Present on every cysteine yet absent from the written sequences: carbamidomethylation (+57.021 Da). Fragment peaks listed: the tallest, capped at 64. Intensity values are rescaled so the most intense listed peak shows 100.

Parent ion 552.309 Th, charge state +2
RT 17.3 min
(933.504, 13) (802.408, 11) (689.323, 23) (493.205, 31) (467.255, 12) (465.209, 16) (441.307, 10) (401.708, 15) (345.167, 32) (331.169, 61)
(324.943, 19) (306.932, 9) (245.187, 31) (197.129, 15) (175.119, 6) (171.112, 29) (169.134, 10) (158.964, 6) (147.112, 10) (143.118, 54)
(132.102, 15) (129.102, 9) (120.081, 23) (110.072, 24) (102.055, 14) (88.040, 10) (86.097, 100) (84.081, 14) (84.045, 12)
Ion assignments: no assignments
Ranked matches: no peptide assigned
Precursor neutral mass: 1102.603 Da

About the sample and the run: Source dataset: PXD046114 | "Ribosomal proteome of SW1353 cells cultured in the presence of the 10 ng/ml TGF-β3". The sample was obtained from Homo sapiens. Sample details: strain: SW1353; material: isolated ribosomes (cytoplasmic fraction); treatment: control (medium refresh); time: 3 days; medium: DMEM high glucose with 10% fetal calf serum; extract: sucrose cushion ribosome pellet. Proteins were proteolysed with trypsin. What were the spectra measured on? Q Exactive HF.